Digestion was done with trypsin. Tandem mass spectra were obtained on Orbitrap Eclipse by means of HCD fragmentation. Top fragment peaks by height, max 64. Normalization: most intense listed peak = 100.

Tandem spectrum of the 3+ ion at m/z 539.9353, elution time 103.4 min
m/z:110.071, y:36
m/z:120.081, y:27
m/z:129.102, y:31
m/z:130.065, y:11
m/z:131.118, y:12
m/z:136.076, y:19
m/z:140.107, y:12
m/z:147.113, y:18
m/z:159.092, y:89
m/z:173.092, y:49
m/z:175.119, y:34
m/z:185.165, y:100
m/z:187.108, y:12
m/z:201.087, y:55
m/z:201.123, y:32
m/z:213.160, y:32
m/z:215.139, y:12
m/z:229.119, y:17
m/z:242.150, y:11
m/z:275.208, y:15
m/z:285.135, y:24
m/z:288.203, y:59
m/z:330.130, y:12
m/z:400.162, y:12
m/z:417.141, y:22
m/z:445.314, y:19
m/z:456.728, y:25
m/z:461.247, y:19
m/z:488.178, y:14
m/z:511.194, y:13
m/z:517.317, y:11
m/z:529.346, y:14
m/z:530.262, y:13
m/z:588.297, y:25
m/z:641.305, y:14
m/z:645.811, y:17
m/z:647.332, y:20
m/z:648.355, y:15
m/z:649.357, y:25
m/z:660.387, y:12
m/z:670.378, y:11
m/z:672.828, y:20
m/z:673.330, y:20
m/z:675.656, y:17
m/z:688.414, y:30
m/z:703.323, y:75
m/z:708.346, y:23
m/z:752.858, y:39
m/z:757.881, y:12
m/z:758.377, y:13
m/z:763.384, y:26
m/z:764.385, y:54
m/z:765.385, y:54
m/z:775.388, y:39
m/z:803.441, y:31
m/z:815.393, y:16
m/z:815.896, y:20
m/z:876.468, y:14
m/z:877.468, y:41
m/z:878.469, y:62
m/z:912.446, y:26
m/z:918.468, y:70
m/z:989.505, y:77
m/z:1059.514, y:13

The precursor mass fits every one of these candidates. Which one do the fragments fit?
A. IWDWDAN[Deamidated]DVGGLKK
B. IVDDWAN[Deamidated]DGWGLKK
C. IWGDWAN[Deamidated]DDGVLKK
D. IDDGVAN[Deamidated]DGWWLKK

B = IVDDWAN[Deamidated]DGWGLKK. The b and y ion matches total 4 for A, 12 for B, 3 for C and 4 for D.

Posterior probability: 99%
Fragment matches: 147.113: y1, 275.208: y2, 445.314: y4, 688.414: y6, 803.441: y7, 918.468: y8, 989.505: y9, 588.297: y10^2+, 645.811: y11^2+, 703.323: y12^2+, 752.858: y13^2+, 213.160: b2, 129.102: y1-H2O, 185.165: a2, 330.130: int VDD, 417.141: int DDW, 488.178: int DDWA, 159.092: W immonium